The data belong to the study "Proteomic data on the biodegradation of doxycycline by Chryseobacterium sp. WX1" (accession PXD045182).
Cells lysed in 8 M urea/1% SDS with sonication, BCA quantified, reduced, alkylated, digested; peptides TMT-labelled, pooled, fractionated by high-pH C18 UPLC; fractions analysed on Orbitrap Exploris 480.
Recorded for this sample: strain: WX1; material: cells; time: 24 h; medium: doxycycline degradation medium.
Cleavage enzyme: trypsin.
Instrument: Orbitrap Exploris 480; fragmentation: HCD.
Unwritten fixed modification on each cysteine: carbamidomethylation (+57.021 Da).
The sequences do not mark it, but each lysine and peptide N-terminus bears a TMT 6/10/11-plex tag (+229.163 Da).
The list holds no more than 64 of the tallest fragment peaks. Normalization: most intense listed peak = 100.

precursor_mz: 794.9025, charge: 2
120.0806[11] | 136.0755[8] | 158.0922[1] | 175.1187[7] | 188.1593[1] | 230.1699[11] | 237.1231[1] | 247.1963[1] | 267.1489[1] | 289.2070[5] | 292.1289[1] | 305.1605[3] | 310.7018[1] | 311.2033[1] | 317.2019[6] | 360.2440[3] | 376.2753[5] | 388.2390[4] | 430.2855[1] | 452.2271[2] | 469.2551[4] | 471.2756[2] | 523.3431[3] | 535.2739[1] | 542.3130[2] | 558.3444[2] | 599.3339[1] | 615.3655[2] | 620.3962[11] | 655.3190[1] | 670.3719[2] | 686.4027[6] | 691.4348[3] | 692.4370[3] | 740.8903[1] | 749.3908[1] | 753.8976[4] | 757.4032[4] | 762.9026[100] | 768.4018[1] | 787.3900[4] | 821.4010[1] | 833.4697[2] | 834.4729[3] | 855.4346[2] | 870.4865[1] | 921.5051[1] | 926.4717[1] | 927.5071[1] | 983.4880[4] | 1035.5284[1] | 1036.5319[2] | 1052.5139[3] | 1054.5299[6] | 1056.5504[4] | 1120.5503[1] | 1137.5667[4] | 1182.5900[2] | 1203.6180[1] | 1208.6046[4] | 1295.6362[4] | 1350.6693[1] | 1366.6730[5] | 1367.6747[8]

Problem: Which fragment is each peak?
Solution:
mz,ion
175.1187,y1 +R
469.2551,y3 +FF
655.3190,y5 +GE
768.4018,y6 +I
855.4346,y7 +S
926.4717,y8 +A
983.4880,y9 +G
1054.5299,y10 +A
317.2019,b1 +S
388.2390,b2 +A
535.2739,b3 +M[+15.9949]
821.4010,b7
1120.5503,b10 +IGE
158.0922,y1-NH3
305.1605,y2-NH3
452.2271,y3-NH3
1137.5667,y11-CH4SO
1208.6046,y12-CH4SO
471.2756,b3-CH4SO
542.3130,b4-CH4SO
599.3339,b5-CH4SO
670.3719,b6-CH4SO
757.4032,b7-CH4SO
870.4865,b8-CH4SO
927.5071,b9-CH4SO
1056.5504,b10-CH4SO
1203.6180,b11-CH4SO
289.2070,a1
360.2440,a2
762.9026,precursor-CH4SO++
120.0806,imm. F
230.1699,cleaved tag

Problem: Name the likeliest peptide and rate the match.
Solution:
1) SAM[+15.9949]AGASIGEFFR (prob. 99%)

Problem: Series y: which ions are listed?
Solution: y1, y3, y5, y6, y7, y8, y9 and y10.